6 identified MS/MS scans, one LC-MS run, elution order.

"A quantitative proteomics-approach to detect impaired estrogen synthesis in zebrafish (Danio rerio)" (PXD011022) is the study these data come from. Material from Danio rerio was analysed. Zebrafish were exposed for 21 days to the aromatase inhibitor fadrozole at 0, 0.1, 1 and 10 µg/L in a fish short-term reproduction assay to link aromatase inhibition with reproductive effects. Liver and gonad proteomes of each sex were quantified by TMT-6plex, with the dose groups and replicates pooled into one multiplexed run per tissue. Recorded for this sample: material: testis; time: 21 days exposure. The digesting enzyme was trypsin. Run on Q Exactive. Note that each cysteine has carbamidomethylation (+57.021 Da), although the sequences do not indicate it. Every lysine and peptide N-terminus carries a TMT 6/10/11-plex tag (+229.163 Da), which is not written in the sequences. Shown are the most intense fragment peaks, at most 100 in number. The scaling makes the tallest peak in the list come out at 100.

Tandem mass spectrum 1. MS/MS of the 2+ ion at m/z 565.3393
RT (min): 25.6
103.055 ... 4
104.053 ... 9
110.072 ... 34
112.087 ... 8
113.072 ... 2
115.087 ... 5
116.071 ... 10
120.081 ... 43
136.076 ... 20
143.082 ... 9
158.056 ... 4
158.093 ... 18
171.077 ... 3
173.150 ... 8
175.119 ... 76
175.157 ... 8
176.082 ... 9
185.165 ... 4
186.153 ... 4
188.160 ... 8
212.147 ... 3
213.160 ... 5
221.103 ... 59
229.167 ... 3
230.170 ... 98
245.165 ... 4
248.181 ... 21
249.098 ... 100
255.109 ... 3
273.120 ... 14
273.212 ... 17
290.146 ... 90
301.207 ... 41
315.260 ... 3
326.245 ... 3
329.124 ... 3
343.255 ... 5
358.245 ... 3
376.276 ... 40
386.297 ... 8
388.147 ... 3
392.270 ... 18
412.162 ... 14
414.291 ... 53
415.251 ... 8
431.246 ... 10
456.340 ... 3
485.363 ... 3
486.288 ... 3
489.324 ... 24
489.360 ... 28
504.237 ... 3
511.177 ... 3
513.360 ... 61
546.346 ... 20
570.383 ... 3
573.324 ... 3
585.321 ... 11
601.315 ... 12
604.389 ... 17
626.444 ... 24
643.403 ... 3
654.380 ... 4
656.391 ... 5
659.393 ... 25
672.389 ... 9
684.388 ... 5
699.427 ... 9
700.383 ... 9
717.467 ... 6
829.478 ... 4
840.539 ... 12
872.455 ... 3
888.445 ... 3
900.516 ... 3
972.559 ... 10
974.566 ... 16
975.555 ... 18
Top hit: AIVIVDDR - 99%
Interpreted peaks: 175.12 y1 | 290.15 y2 | 504.24 y4 | 829.48 y7 | 301.21 b1 | 414.29 b2 | 513.36 b3 | 626.44 b4 | 840.54 b6 | 158.09 y1-NH3 | 273.12 y2-NH3 | 388.15 y3-NH3 | 273.21 a1 | 386.30 a2 | 485.36 a3 | 326.25 int IVI | 112.09 immonium R-NH3 | 230.17 cleaved tag

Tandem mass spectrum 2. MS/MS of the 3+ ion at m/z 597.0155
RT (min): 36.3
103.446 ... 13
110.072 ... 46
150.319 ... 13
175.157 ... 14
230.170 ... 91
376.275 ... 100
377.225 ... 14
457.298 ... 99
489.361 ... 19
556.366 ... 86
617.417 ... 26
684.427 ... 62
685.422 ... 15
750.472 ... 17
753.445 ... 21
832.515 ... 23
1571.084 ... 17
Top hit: VGAVQCLGGTGALK - 99%
Interpreted peaks: 376.28 y1 | 489.36 y2 | 617.42 y4 | 832.52 y7 | 457.30 b3 | 556.37 b4 | 684.43 b5 | 230.17 cleaved tag

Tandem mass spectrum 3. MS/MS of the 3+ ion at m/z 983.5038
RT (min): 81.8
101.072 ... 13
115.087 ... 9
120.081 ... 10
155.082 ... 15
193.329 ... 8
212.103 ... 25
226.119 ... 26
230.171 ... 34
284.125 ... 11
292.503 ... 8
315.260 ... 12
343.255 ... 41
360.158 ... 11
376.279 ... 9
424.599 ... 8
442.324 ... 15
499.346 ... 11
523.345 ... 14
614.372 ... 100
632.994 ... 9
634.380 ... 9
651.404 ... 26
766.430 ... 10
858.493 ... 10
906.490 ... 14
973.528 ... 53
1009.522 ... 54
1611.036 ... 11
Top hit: IVGDPFDLNTEQGPQVNEDQFK - 99%
Interpreted peaks: 376.28 y1 | 523.35 y2 | 651.40 y3 | 766.43 y4 | 1009.52 y6 | 343.26 b1 | 442.32 b2 | 499.35 b3 | 614.37 b4 | 858.49 b6 | 973.53 b7 | 634.38 y3-NH3 | 315.26 a1 | 155.08 int GP | 226.12 int PQ | 360.16 int DPF | 101.07 immonium Q | 120.08 immonium F | 230.17 cleaved tag

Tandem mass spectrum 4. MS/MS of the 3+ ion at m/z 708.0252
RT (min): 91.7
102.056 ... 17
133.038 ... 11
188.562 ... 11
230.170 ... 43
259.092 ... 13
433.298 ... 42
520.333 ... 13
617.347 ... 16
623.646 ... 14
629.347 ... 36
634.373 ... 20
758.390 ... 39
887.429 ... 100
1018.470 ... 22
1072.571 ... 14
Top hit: GDGGLEEMVEELNSGK - 90%
Interpreted peaks: 433.30 y2 | 520.33 y3 | 634.37 y4 | 629.35 b5 | 758.39 b6 | 887.43 b7 | 1018.47 b8 | 617.35 y4-NH3 | 259.09 int EE | 102.06 immonium E | 230.17 cleaved tag

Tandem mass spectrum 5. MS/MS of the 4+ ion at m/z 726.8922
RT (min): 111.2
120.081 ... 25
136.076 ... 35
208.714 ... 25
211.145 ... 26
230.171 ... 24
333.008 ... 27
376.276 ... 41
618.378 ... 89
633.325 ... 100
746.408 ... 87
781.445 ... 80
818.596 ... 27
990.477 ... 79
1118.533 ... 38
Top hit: MQGSLEDQIIAANPLLEAYGNAK - 90%
Interpreted peaks: 376.28 y1 | 618.38 y4 | 781.45 y5 | 633.33 b4 | 746.41 b5 | 990.48 b7 | 1118.53 b8 | 211.15 int PL | 136.08 immonium Y | 230.17 cleaved tag

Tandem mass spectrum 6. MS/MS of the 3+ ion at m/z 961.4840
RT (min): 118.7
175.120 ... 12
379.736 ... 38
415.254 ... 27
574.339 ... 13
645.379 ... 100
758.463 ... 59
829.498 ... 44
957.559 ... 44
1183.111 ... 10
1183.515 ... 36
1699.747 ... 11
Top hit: AVSSAIAQLLSEATQGNENYTGMAAR - 90%
Interpreted peaks: 175.12 y1 | 1183.52 y11 | 1699.75 y16 | 574.34 b4 | 645.38 b5 | 758.46 b6 | 829.50 b7 | 957.56 b8